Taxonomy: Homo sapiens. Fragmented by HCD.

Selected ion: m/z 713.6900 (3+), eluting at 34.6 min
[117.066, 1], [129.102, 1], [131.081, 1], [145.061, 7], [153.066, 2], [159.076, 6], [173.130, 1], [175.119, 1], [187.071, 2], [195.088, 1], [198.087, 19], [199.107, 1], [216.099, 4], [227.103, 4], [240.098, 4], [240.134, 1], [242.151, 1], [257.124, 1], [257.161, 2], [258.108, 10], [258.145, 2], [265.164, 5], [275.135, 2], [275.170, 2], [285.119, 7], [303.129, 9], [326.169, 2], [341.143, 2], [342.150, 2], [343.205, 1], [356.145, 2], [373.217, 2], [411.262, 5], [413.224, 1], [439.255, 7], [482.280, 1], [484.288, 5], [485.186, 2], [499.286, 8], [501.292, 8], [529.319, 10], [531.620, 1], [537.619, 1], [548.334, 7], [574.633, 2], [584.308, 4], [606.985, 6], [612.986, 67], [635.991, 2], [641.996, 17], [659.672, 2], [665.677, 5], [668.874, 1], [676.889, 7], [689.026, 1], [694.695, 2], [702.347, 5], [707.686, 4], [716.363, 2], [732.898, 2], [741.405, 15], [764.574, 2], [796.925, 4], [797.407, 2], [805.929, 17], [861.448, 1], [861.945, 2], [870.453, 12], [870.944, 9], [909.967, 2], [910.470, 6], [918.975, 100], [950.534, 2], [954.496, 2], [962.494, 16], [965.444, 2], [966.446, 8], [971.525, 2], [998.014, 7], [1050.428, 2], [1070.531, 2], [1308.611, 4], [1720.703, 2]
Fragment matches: 918.975 -> y15(2+); 198.087 -> b3-H2O; 641.996 -> y16(3+); 805.929 -> y13(2+); 962.494 -> y16(2+); 741.405 -> y12(2+); 870.453 -> y14(2+); 258.108 -> internal-EQ; 529.319 -> y4; 303.129 -> b4; 676.889 -> y11(2+); 998.014 -> y17(2+); 145.061 -> b2; 548.334 -> y9(2+); 285.119 -> b4-H2O; 439.255 -> internal-PILD; 910.470 -> y15-NH3(2+); 159.076 -> internal-SA; 665.677 -> y17(3+); 484.288 -> y8(2+); 265.164 -> y4(2+); 707.686 -> prec-H2O(3+); 240.098 -> internal-EQ-H2O; 796.925 -> y13-H2O(2+); 227.103 -> internal-PE; 216.099 -> b3; 909.967 -> y15-H2O(2+); 356.145 -> internal-PEE; 485.186 -> internal-PEEE; 373.217 -> y3; 950.534 -> y8-NH3; 275.135 -> a4; 861.945 -> y14-NH3(2+); 797.407 -> y13-NH3(2+); 732.898 -> y12-NH3(2+); 258.145 -> internal-EK; 861.448 -> y14-H2O(2+); 117.066 -> a2; 175.119 -> y1; 240.134 -> internal-EK-H2O; 199.107 -> internal-PT; 131.081 -> internal-SA-CO
Possible identities:
#1 GSASPEEEQEKPILDRPTR - firm, 99%
Calculated mass: 2138.0604 Da
Mass error: -5.7 ppm
Share of listed intensity explained: 66%